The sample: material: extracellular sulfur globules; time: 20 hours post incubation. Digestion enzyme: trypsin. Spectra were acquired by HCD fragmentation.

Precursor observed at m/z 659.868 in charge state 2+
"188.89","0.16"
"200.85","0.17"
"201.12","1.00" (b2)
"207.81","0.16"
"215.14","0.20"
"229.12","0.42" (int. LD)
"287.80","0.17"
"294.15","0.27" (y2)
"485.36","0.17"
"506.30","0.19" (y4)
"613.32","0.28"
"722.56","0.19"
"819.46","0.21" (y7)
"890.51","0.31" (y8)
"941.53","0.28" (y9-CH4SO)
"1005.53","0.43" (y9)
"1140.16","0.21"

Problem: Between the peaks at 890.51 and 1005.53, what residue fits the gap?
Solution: For a gap of 115.02, the match is aspartate (D), with residue mass 115.03.

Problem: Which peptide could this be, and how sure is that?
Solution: SLLDAEALLVM(ox)K
Confidence: 99%

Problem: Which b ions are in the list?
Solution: b2.